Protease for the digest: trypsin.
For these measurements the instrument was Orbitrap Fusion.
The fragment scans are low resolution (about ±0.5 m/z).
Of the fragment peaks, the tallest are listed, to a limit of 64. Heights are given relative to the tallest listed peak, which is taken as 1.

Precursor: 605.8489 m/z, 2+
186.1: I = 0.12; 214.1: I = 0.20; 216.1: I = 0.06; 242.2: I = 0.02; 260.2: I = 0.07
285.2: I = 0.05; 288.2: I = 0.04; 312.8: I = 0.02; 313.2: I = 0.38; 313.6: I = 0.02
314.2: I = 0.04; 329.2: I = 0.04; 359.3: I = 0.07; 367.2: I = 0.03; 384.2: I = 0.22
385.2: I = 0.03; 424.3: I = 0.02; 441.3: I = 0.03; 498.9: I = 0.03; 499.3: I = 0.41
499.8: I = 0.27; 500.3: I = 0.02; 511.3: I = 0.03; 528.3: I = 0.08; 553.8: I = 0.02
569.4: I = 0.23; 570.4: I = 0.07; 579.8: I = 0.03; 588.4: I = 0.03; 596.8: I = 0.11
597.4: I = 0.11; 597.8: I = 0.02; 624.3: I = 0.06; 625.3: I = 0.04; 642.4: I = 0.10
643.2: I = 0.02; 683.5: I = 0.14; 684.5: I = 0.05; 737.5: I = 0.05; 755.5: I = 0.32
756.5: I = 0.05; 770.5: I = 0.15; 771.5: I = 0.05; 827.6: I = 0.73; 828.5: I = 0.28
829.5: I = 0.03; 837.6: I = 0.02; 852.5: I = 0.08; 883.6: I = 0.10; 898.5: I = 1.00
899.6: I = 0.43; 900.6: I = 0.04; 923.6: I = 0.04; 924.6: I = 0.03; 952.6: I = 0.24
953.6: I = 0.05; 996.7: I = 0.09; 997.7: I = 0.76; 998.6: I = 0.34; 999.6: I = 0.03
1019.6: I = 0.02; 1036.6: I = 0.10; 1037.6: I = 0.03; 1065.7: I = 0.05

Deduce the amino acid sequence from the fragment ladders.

The precursor appears at m/z 605.8489 with charge 2+; its neutral mass is 1209.683 Da.

y ions: C-terminus first, starting mass water plus a proton (19.018):
y2 288.2: +269.2 = a gap consistent with L/I + R
y3 359.3: +71.1 = A
y5 569.4: +210.1 = a gap consistent with L/I + P
y6 683.5: +114.1 = N
y7 770.5: +87.0 = S
y8 827.6: +57.1 = G
y9 898.5: +70.9 = A
y10 997.7: +99.2 = V
Step from the last y ion to MH+: 213.0 = a gap consistent with G + R, or N + V

b-ion series, N-terminus onward, starting at 1.007 (a proton):
b2 214.1: +213.1 = a gap consistent with G + R, or N + V
b3 313.2: +99.1 = V
b4 384.2: +71.0 = A
b5 441.3: +57.1 = G
b6 528.3: +87.0 = S
b7 642.4: +114.1 = N
b9 852.5: +210.1 = a gap consistent with L/I + P
b10 923.6: +71.1 = A
b11 1036.6: +113.0 = L/I
From the last b ion to the whole peptide (MH+, less water): 156.1 = R

From these steps alone: <213.1>VAGSN<210.1>ALR. L is written for L/I.

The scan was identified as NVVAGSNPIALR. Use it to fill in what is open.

213.1 Da is NV, whose residues add up to 213.111.
210.1 Da is PI, whose residues add up to 210.137.
Peptide mass: 1209.683 Da (calculated).

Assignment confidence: 99%
Interpreted peaks:
ion	m/z
y9	898.5
y10	997.7
y8	827.6
y9 M+1	899.6
y10++	499.3
b3	313.2
y10 M+1	998.6
y8 M+1	828.5
y5	569.4
b4	384.2
b2	214.1
y7	770.5
y6	683.5
a2	186.1
parent-H2O++	596.8
b7	642.4
b11	1036.6
b6	528.3
b9	852.5
y5 M+1	570.4
y3	359.3
b7-H2O	624.3
a3	285.2
y7 M+1	771.5
y6 M+1	684.5
y2	288.2
b10	923.6
b5	441.3
b4-NH3	367.2
b4 M+1	385.2
b6-NH3	511.3
b11 M+1	1037.6
b7 M+1	643.2
b5-NH3	424.3
b11-NH3	1019.6